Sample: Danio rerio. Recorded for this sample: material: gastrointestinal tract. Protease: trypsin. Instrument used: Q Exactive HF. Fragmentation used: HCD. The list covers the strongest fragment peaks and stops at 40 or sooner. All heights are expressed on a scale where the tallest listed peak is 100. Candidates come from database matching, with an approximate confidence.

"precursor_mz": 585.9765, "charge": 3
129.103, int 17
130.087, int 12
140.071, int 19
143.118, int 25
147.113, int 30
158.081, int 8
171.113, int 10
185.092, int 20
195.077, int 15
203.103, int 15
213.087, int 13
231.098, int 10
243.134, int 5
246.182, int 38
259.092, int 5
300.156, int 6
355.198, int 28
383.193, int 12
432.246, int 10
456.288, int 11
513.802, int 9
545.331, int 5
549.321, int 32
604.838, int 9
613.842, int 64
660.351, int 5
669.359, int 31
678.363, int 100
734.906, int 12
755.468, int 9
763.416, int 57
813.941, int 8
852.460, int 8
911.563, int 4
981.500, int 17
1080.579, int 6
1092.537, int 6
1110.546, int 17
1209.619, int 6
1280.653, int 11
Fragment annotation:
147.113  y1 +K
246.182  y2 +V
432.246  y4 +GE
545.331  y5 +L
755.468  y7 +PL
911.563  y8 +R
456.288  y8++
513.802  y9++ +D
549.321  y10++ +A
613.842  y11++ +E
678.363  y12++ +E
734.906  y13++ +L
763.416  y14++ +G
813.941  y15++ +T
231.098  b2 +ET
129.103  y1-H2O
130.087  y1-NH3
604.838  y11-H2O++
669.359  y12-H2O++
213.087  b2-H2O
383.193  b4-H2O
203.103  a2
143.118  int. GL-CO
171.113  int. GL
243.134  int. LE
259.092  int. EE
300.156  int. GLE
Putative peptide: ETGLEEADRPLLGEVK (high)
Modified residues: none
Formula: C75H126N20O28
Monoisotopic mass: 1754.9050 Da
Error: +1.5 ppm
Share of listed intensity explained: 77%
Bond coverage: 13 of 15
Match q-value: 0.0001
Source protein: Sucrase-isomaltase, intestinal (si, A0AC58HWA7)
Species: Danio rerio
Stretches of unproven order: P10-L11, G13-E14